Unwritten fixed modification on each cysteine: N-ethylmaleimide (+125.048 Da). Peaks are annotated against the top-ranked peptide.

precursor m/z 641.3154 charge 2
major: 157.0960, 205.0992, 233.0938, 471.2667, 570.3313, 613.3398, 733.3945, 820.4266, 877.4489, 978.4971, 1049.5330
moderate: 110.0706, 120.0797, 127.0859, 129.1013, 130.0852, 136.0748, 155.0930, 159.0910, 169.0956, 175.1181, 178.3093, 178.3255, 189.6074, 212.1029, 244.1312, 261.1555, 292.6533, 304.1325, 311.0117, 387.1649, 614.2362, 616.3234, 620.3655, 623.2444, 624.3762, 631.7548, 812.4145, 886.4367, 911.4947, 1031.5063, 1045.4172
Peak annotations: 175.1181 = y1, 471.2667 = y4, 570.3313 = y5, 733.3945 = y6, 820.4266 = y7, 877.4489 = y8, 978.4971 = y9, 1049.5330 = y10, 233.0938 = b2, 304.1325 = b3, 387.1649 = b4-H2O, 205.0992 = a2, 136.0748 = imm(Y)
Possible sequences:
* TMATGSYVPQAR 0.99
Chemical formula: C54H88N16O18S; Precursor error: -1.6 ppm; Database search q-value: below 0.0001; Termini: one end was not made by the enzyme; Residues the ladder does not order: T1-M2, P9-A11

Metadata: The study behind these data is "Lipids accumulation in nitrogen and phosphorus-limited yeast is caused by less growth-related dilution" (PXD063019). The study's record names Yarrowia lipolytica and Rhodotorula toruloides. Protease used: trypsin. How were the ions fragmented? By HCD.